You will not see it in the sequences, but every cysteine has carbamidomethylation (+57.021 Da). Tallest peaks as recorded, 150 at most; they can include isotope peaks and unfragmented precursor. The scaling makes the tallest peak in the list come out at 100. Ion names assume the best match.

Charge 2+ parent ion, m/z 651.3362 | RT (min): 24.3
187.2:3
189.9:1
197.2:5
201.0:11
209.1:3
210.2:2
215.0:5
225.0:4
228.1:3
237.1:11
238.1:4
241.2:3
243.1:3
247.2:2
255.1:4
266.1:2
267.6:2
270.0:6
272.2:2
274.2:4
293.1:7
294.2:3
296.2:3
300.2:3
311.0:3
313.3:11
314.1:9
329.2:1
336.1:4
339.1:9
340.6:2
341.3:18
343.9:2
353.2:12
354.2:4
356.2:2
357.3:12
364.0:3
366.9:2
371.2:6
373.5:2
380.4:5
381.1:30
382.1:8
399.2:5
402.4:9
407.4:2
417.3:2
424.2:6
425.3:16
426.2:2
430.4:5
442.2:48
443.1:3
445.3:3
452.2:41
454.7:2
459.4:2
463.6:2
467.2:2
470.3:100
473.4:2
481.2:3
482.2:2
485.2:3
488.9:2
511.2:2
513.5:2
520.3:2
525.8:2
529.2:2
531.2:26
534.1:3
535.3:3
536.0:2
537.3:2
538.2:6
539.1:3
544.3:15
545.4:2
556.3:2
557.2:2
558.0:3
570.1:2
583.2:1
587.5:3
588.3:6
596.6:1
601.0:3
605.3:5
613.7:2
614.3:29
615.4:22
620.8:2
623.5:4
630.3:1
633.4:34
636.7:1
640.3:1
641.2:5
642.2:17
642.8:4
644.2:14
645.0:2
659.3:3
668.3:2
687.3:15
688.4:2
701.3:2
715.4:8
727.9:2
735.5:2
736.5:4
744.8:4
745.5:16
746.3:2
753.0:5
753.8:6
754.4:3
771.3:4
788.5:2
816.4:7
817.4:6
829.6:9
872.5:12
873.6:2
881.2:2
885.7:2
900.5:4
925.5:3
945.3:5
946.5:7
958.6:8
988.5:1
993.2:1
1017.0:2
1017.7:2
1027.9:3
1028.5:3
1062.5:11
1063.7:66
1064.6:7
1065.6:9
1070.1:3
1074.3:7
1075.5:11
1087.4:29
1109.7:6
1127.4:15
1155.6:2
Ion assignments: 215.0 [b2], 274.2 [y2], 402.4 [y3], 531.2 [y4], 544.3 [y9++], 641.2 [b6-NH3], 642.2 [parent-H2O++], 644.2 [y5], 715.4 [y6], 771.3 [b7], 958.6 [y8], 1028.5 [b9], 1087.4 [y9], 1127.4 [b10]
Top hit: TIEENAIEQVR
How sure: 99%
Molecular formula: C54H92N16O21
Theoretical neutral mass: 1300.6623 Da
Error: -3.4 ppm
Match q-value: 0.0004
Neutral mass: 1300.658 Da

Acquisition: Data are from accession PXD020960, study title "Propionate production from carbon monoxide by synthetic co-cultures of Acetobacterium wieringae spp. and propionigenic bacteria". The study's record names Acetobacterium wieringae and Anaerotignum neopropionicum DSM 3847. Conditions of this sample: strain: Acetobacterium wieringae strain JM + Anaerotignum neopropionicum DSM 3847; material: cell pellet; treatment: carbon monoxide with 20 mM acetate; medium: basal medium with 1 mM formate, 0.1 g/L yeast extract, 20 mM acetate, CO/N2/CO2 (50:30:20) headspace; time: day 15; extract: SDS lysate, in-gel trypsin digest; fraction: gel slice 2. Proteolytic enzyme: trypsin. Fragmentation was carried out by CID, with LTQ Orbitrap as the instrument. Low-resolution MS/MS; allow 0.5 m/z on fragment masses.